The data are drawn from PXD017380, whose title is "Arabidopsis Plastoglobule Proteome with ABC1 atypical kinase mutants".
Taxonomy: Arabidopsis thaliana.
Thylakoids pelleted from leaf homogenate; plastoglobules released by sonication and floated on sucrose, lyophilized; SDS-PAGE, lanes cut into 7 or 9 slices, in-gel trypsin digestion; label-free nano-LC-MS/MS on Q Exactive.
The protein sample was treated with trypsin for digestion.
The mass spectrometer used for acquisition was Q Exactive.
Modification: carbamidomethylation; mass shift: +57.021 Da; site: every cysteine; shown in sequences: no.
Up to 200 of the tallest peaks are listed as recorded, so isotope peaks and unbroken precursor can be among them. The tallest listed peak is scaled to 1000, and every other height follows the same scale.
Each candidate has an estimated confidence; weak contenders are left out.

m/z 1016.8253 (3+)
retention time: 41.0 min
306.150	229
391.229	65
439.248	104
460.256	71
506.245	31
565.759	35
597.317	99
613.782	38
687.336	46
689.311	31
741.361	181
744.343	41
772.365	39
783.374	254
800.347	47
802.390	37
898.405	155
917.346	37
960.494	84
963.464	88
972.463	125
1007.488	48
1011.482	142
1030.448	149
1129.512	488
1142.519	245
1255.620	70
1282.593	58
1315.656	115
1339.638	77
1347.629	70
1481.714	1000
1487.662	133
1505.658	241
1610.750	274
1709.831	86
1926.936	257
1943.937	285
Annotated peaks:
y4	460.256
y5	597.317
y7	783.374
y8	898.405
y9	1011.482
y9²⁺	506.245
y10	1142.519
y11	1255.620
y13	1481.714
y13²⁺	741.361
y14	1610.750
y15	1709.831
y17²⁺	960.494
b3	306.150
b9	917.346
b10	1030.448
b11	1129.512
b13	1339.638
Best hit: YAAISQDSGLVPIVEPEIMLDGEHGIDR, carrying an aluminium ion in place of three protons (+23.958 Da) at an undetermined site (0.90)
Precursor neutral mass: 3047.454 Da